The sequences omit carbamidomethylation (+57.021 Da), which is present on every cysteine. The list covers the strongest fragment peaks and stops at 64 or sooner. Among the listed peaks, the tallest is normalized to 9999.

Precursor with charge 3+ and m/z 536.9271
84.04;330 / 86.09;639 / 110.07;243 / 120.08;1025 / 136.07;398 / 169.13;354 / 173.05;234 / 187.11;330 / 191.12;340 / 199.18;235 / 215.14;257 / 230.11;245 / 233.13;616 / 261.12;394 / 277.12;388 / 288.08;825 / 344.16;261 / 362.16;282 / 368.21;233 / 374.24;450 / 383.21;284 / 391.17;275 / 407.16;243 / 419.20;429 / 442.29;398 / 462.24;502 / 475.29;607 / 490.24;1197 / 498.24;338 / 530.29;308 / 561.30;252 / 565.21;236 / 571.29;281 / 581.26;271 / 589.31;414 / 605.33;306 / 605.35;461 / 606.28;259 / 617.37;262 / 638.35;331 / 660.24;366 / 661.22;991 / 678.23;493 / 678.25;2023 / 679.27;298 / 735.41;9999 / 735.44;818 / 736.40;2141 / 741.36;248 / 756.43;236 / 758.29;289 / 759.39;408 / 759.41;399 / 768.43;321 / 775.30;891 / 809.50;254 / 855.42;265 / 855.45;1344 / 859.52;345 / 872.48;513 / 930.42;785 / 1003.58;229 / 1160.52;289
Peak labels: 120.08 = imm F, 136.07 = imm Y, 173.05 = b2, 233.13 = internal PY-CO, 261.12 = internal PY, 277.12 = internal FE, 288.08 = b3, 368.21 = y7²⁺, 374.24 = y4, 419.20 = internal PYTG, 475.29 = y5, 490.24 = internal PYTGA, 638.35 = y6, 660.24 = b6-H2O, 661.22 = b6-NH3, 678.23 = b6, 735.41 = y7, 775.30 = b7
Interpretation: DGDFENPVPYTGAVK
Estimated probability: 99%
Precursor mass error: +7.9 ppm; Intensity explained: 50%; Cleavages seen: 8 of 14; From protein: Endoplasmic reticulum resident protein 29 (ERP29, P30040); Position in protein: 123-137; Observed mass: 1607.759 Da; Order not fixed by the main ion series: D1-G2, F4-N6, G12-K15

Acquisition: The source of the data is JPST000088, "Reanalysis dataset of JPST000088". Material from Homo sapiens was analysed. Proteins were subjected to digestion with trypsin. Spectrometer: TripleTOF 5600.